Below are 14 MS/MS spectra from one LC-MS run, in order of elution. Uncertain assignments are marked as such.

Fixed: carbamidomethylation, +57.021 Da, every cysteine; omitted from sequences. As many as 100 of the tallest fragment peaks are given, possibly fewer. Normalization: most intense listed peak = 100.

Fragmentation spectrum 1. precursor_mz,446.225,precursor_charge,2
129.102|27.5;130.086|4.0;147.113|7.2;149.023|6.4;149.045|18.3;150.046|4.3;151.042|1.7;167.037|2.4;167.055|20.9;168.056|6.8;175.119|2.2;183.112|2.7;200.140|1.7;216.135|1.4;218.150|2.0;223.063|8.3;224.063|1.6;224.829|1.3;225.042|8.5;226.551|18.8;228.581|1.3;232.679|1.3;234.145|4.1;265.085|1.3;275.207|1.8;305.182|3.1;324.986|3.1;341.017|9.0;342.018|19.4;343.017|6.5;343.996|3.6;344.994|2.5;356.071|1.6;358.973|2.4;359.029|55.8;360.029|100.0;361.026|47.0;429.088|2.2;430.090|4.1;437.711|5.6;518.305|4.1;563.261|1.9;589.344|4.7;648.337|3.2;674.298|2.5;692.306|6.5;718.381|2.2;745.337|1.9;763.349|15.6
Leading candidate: KAEEEASK - 90%
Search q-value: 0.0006; From protein: 60S ribosomal protein L13 (FOMPIDRAFT_1028210, S8EI22); Stretches of unproven order: none
Labelled peaks:
y1: 147.113
y2: 234.145
y3: 305.182
y5: 563.261
y6: 692.306
y7: 763.349
b2: 200.140
b7: 745.337
y1-H2O: 129.102
y1-NH3: 130.086
y2-H2O: 216.135
y6-H2O: 674.298
b2-NH3: 183.112
precursor-NH3++: 437.711

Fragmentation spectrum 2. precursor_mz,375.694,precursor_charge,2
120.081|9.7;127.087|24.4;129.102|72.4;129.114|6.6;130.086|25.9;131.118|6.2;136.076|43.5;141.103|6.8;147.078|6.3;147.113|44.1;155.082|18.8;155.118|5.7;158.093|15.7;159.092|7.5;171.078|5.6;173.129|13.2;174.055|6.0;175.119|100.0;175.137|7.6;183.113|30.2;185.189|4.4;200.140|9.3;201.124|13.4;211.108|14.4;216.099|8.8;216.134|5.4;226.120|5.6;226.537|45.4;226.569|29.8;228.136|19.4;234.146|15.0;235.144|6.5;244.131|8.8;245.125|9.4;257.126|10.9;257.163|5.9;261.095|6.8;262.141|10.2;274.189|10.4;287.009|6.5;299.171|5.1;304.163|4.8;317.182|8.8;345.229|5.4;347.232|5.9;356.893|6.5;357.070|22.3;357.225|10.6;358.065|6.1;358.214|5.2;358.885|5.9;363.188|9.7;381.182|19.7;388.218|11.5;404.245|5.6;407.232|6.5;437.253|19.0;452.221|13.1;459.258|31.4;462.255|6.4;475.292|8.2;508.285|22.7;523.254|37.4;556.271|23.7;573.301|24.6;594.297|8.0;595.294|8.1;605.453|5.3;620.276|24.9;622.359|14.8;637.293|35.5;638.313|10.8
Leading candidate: LNAAM[+15.9949]SK - 99%
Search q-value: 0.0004; Stretches of unproven order: none
Labelled peaks:
y1: 147.113
y2: 234.146
y3: 381.182
y4: 452.221
y5: 523.254
y6: 637.293
b2: 228.136
b3: 299.171
y1-H2O: 129.102
y1-NH3: 130.086
y2-H2O: 216.134
y3-CH4SO: 317.182
y4-CH4SO: 388.218
y5-CH4SO: 459.258
y6-CH4SO: 573.301
y6-NH3: 620.276
b2-NH3: 211.108
a2: 200.140
int. NAA: 257.126

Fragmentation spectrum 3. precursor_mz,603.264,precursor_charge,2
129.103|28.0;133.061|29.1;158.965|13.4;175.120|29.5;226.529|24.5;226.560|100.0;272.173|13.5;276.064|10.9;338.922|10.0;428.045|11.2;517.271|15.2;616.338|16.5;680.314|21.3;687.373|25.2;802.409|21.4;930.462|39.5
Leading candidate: DCQDAVEAAAR - 99%
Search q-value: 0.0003; From protein: Aldehyde dehydrogenase domain-containing protein (FOMPIDRAFT_1131822, S8DT42); Stretches of unproven order: D1-C2, E7-A10
Labelled peaks:
y1: 175.120
y5: 517.271
y6: 616.338
y7: 687.373
y8: 802.409
y9: 930.462
b2: 276.064

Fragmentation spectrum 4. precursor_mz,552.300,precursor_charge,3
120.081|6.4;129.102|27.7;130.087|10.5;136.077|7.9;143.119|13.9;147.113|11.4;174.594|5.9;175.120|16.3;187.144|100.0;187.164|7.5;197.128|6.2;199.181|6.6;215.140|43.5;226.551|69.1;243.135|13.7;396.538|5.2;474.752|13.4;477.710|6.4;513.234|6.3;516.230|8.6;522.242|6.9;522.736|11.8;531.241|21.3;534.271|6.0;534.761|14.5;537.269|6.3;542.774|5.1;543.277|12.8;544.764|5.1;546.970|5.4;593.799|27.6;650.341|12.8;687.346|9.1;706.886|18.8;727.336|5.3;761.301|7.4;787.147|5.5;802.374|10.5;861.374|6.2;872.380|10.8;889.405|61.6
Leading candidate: ELLITHSISTNDRR - 90%
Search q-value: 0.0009; From protein: Dbl domain-containing protein (FOMPIDRAFT_148936, S8E7U5); Stretches of unproven order: E1-L2, S7-R13
Labelled peaks:
y1: 175.120
y8++: 474.752
y9++: 543.277
y10++: 593.799
y11++: 650.341
y12++: 706.886
b2: 243.135
y9-H2O++: 534.271
y9-NH3++: 534.761
a2: 215.140

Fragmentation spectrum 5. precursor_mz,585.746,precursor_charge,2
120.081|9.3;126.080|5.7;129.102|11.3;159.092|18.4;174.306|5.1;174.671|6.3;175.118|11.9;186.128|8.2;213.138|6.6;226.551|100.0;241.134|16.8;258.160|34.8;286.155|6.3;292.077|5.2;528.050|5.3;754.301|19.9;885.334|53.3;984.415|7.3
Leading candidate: WVMCCTSAR - 99%
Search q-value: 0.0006; From protein: Cytochrome b5 heme-binding domain-containing protein (FOMPIDRAFT_1138891, S8ERQ4); Stretches of unproven order: C4-A8
Labelled peaks:
y1: 175.118
y6: 754.301
y7: 885.334
y8: 984.415
b2: 286.155
a2: 258.160
int. MC: 292.077
imm(W): 159.092

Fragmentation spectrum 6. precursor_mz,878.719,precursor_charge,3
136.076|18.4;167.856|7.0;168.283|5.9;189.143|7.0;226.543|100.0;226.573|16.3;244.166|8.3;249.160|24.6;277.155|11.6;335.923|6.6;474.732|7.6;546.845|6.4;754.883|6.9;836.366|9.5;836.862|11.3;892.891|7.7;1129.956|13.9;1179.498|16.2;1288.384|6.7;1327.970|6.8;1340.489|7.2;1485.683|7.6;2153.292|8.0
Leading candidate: YIVDDEDLPQAMDEEGCPPRER - 60%
Labelled peaks:
y14++: 836.366
y15++: 892.891
y19++: 1129.956
y20++: 1179.498
b2: 277.155
a2: 249.160
imm(Y): 136.076
y14++ iso1: 836.862

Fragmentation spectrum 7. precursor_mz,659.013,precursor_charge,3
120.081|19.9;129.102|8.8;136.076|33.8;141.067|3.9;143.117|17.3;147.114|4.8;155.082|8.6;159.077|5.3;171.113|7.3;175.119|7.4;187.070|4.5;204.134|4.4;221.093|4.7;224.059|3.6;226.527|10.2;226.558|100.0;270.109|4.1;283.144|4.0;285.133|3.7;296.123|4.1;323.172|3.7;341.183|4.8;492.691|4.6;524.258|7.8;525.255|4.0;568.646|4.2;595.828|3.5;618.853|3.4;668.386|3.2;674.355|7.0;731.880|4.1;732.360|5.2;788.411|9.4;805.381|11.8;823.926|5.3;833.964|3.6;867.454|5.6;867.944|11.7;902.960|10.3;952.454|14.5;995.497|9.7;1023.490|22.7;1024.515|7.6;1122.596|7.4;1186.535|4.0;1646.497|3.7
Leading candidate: GIASALDASPRPFTLSSER - 90%
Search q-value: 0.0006; From protein: Nucleoside phosphorylase domain-containing protein (FOMPIDRAFT_1168219, S8DXI0); Stretches of unproven order: G1-I2, A8-E18
Labelled peaks:
y1: 175.119
y12++: 674.355
y13++: 731.880
y14++: 788.411
y15++: 823.926
y16++: 867.454
y17++: 902.960
b2: 171.113
a2: 143.117
imm(F): 120.081

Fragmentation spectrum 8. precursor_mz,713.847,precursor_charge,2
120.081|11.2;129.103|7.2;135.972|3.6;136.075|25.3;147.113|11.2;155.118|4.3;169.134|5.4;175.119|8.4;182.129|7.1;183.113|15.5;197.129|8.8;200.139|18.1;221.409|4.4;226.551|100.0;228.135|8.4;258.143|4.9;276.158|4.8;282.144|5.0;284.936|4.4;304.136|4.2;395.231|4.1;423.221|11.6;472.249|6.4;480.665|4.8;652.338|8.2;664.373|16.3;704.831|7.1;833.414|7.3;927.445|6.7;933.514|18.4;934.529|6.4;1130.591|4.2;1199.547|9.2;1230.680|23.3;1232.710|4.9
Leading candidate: QVASNFEEVFEK - 90%
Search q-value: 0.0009; Stretches of unproven order: Q1-V2, A3-N5, F6-V9
Labelled peaks:
y1: 147.113
y2: 276.158
y3: 423.221
y7: 927.445
y10: 1199.547
b2: 228.135
y1-H2O: 129.103
y2-H2O: 258.143
b3-NH3: 282.144
a2: 200.139
precursor-H2O++: 704.831
imm(F): 120.081

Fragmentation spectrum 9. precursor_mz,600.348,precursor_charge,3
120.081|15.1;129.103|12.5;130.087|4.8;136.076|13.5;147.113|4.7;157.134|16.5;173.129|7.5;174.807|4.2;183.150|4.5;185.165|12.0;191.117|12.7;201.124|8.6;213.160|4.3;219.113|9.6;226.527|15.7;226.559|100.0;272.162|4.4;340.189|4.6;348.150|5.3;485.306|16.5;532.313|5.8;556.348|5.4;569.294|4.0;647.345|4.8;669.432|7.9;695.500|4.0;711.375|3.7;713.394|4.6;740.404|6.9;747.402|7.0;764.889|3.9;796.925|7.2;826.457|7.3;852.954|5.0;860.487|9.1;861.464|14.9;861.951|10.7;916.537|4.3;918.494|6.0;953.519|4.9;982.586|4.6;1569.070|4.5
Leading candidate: DLKIENILISQTGNIK - 90%
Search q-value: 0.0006; Stretches of unproven order: D1-N6, S10-Q11, T12-I15
Labelled peaks:
y1: 147.113
y5: 532.313
y7: 747.402
y8: 860.487
b6: 713.394
b7: 826.457
y1-H2O: 129.103
y1-NH3: 130.087
b3-NH3: 340.189
a2: 201.124

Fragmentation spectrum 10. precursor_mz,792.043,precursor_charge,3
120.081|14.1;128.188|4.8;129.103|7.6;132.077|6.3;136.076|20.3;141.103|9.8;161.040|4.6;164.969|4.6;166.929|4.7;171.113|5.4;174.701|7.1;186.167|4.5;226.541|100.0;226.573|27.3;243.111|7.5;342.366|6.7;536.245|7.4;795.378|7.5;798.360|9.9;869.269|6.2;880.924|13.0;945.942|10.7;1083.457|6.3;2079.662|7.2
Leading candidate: LGNQAMGISSNFDKIFDMTER - 90%
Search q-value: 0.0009; From protein: Proteasome subunit beta (FOMPIDRAFT_158383, S8EP43); Stretches of unproven order: L1-G2, N3-A5, M6-I8, S9-I15, F16-D17, M18-R21
Labelled peaks:
y4: 536.245
y6: 798.360
y13++: 795.378
y16++: 945.942
b2: 171.113
imm(F): 120.081

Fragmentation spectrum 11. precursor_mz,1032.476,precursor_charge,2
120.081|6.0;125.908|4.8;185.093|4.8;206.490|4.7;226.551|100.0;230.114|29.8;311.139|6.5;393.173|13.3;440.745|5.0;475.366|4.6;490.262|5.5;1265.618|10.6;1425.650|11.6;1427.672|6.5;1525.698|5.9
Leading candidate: TQYFVCGPTEFMLDVEK - 90%
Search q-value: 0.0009; From protein: nitric oxide dioxygenase (FOMPIDRAFT_1133164, S8DUY9); Stretches of unproven order: T1-Q2, F4-V5, G7-K17
Labelled peaks:
y11: 1265.618
y12: 1425.650
b2: 230.114
b3: 393.173
imm(F): 120.081

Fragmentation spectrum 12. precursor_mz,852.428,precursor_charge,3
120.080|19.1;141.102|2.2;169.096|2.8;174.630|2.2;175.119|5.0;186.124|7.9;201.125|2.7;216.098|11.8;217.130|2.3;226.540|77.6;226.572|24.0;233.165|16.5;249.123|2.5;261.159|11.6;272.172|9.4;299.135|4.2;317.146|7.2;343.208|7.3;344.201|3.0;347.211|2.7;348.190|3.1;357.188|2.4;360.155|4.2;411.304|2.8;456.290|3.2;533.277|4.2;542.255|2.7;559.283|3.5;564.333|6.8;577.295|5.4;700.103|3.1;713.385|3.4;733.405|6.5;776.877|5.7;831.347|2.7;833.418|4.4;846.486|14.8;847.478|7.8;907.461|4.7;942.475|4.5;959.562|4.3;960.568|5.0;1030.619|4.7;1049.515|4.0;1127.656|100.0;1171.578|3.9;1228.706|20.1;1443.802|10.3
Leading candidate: NVPFDVAFLGAPFDTGTSYRPGAR - 90%
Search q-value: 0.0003; From protein: agmatinase (FOMPIDRAFT_1037517, S8DZT5); Stretches of unproven order: N1-V2, P3-F4, D5-V6, A7-F8, G10-D14, T15-G16, T17-A23
Labelled peaks:
y1: 175.119
y8: 907.461
y10++: 533.277
y15++: 776.877
y16++: 833.418
y18++: 942.475
y20++: 1049.515
y22++: 1171.578
a2: 186.124
imm(F): 120.080
Likely co-fragmented peptide: FISQTPAILNYLAPR [z=2] - b2 261.159, y2 272.172, y3 343.208, b3 348.190, y4 456.290, b5 577.295, y7 846.486, y8 959.562, y10 1127.656, y11 1228.706

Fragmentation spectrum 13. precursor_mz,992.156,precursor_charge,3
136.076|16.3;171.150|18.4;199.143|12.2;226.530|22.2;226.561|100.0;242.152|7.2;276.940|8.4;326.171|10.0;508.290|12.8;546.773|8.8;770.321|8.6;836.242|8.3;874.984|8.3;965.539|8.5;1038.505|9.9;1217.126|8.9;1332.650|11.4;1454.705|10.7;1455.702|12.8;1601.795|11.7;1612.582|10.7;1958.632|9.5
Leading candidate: VVNPDLYVCAELFTGSEDTDKLFVSR - 60%
Labelled peaks:
y4: 508.290
y8: 965.539
y13: 1454.705
b2: 199.143
a2: 171.150
int. PDL: 326.171
imm(Y): 136.076
y13 iso1: 1455.702

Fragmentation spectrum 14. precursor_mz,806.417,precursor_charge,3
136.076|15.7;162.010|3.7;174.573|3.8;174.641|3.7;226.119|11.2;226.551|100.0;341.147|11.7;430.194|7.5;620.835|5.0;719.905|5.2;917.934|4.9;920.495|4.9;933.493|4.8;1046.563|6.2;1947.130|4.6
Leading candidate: ASTFEQIRLPPVVLAYSDPQDA - 60%
Labelled peaks:
y4: 430.194
b8: 933.493
b9: 1046.563
b11++: 620.835
b13++: 719.905
int. DPQ: 341.147
imm(Y): 136.076

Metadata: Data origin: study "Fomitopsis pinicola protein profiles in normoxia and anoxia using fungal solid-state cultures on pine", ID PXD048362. Sampled organism(s): Fomitopsis pinicola. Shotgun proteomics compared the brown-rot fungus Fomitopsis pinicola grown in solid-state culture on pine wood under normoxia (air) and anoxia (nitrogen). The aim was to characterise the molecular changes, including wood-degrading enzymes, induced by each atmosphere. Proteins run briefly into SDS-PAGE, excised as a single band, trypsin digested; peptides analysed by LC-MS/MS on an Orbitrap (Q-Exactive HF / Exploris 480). Peptides were produced with trypsin as the protease. Measured on Orbitrap Exploris 480.